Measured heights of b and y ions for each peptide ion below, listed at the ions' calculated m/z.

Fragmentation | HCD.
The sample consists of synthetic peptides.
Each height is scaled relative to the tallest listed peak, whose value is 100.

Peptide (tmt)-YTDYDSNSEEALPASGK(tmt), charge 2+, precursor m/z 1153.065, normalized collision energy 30
376.276(6) = y1
393.234(10) = b1
433.297(10) = y2
494.281(5) = b2
520.329(12) = y3
591.366(2) = y4
609.308(31) = b3
688.419(100) = y5
772.371(5) = b4
801.503(14) = y6
872.540(11) = y7
887.398(31) = b5
974.430(5) = b6
1001.583(6) = y8
1088.473(7) = b7
1130.625(3) = y9
1175.505(4) = b8
1217.657(6) = y10
1304.548(8) = b9
1331.700(3) = y11
1418.732(17) = y12
1433.591(15) = b10
1504.628(23) = b11
1533.759(5) = y13
1617.712(33) = b12
1696.823(8) = y14
1785.802(2) = b14
1811.850(2) = y15
1872.834(1) = b15
1912.897(3) = y16

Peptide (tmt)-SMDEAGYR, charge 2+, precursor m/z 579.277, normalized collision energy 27
175.119(33) = y1
317.202(7) = b1
395.204(5) = y3
448.243(2) = b2
466.241(60) = y4
563.270(100) = b3
595.283(93) = y5
692.312(47) = b4
710.310(6) = y6
763.349(12) = b5
820.371(23) = b6
841.351(4) = y7
983.434(15) = b7

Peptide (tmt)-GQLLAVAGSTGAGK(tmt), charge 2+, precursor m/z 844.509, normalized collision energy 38
287.192(20) = b1
376.276(22) = y1
415.250(78) = b2
433.297(37) = y2
504.334(13) = y3
528.334(85) = b3
561.356(27) = y4
641.418(89) = b4
662.403(19) = y5
712.456(100) = b5
749.435(15) = y6
806.457(45) = y7
811.524(50) = b6
877.494(62) = y8
882.561(23) = b7
939.582(8) = b8
976.562(27) = y9
1026.615(6) = b9
1047.600(35) = y10
1127.662(2) = b10
1160.684(16) = y11
1184.684(3) = b11
1255.721(5) = b12
1273.768(6) = y12
1312.742(2) = b13
1401.826(2) = y13

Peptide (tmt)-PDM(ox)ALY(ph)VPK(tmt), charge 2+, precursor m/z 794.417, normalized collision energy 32
376.276(14) = y1
442.250(85) = b2
473.328(100) = y2
572.397(16) = y3
589.285(10) = b3
660.322(9) = b4
773.406(9) = b5
815.427(12) = y4
928.511(12) = y5
999.548(12) = y6
1016.436(12) = b6
1115.505(17) = b7
1146.583(12) = y7

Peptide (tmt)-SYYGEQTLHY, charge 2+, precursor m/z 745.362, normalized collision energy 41
182.081(2) = y1
317.202(36) = b1
319.140(47) = y2
432.224(2) = y3
480.266(64) = b2
643.329(57) = b3
700.350(69) = b4
829.393(100) = b5
957.452(58) = b6
1058.499(18) = b7
1171.583(1) = b8

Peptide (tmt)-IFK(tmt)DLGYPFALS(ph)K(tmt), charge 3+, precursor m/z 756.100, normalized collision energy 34
343.254(9) = b1
376.276(17) = y1
424.294(3) = b3^2
481.807(56) = b4^2
486.262(10) = y6^2
490.323(2) = b2
538.349(14) = b5^2
543.274(3) = y2
566.860(23) = b6^2
648.392(100) = b7^2
696.918(11) = b8^2
727.395(5) = y4
770.452(21) = b9^2
805.971(18) = b10^2
862.513(9) = b11^2
962.608(2) = b4
971.516(5) = y6
1132.713(3) = b6
1295.776(7) = b7

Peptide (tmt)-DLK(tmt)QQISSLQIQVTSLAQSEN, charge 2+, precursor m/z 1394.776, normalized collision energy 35
133.061(6) = y1
262.103(3) = y2
345.197(14) = b1
349.135(5) = y3
458.281(2) = b2
477.194(7) = y4
548.231(4) = y5
800.477(100) = b10^2
815.539(10) = b3
857.019(59) = b11^2
921.048(96) = b12^2
943.598(10) = b4
970.583(42) = b13^2
1021.107(20) = b14^2
1064.623(6) = b15^2
1071.656(18) = b5
1121.165(3) = b16^2
1156.683(10) = b17^2
1184.740(19) = b6
1220.712(3) = b18^2
1271.772(8) = b7
1358.804(9) = b8
1471.888(10) = b9
1599.947(15) = b10
1713.031(7) = b11
1841.090(5) = b12
1940.158(2) = b13

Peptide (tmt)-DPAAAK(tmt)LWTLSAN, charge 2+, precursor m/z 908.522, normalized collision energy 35
133.061(5) = y1
204.098(3) = y2
291.130(3) = y3
345.197(100) = b1
404.214(1) = y4
442.250(3) = b2
505.262(1) = y5
506.813(21) = b6^2
513.287(7) = b3
563.355(27) = b7^2
584.324(9) = b4
655.361(6) = b5
656.395(28) = b8^2
706.919(36) = b9^2
763.461(23) = b10^2
806.977(25) = b11^2
842.495(10) = b12^2
1012.619(3) = b6
1125.703(2) = b7
1161.683(1) = y8
1232.720(1) = y9
1303.757(1) = y10
1311.782(1) = b8
1471.847(6) = y12